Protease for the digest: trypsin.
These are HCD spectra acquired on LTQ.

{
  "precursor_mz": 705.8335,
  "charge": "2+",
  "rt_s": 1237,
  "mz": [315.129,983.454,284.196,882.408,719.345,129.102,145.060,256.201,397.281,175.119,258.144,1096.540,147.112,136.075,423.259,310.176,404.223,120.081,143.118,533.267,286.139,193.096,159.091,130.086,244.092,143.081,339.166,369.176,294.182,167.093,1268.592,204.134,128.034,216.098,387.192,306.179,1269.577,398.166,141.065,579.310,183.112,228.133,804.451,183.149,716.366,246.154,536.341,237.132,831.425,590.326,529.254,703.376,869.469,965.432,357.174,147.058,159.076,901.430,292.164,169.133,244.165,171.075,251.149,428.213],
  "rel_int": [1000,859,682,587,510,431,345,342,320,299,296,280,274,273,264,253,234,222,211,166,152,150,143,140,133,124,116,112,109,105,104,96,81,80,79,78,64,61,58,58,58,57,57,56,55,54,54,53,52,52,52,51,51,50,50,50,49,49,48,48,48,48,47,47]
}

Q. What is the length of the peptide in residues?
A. The peptide is 12 residues long.

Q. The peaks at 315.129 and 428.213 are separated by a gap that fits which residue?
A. The interval measures 113.084 and matches leucine or isoleucine (L/I), residue mass 113.084.

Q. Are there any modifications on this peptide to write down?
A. Yes, as follows: carbamidomethylation on D3.

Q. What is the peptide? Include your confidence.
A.
#1 AAD[Carbamidomethyl]LTYWESAAR (85%)
#2 none of these (15%)

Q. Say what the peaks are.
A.
175.119 y1
246.154 y2
404.223 y4
533.267 y5
719.345 y6
882.408 y7
983.454 y8
1096.540 y9
1268.592 y10
143.081 b2
315.129 b3
428.213 b4
141.065 SA-H2O internal
159.076 SA internal
216.098 AD[Carbamidomethyl]-CO internal
244.092 AD[Carbamidomethyl] internal
258.144 D[Carbamidomethyl]L-CO internal
286.139 D[Carbamidomethyl]L internal
357.174 AD[Carbamidomethyl]L internal
136.075 immonium Y
159.091 immonium W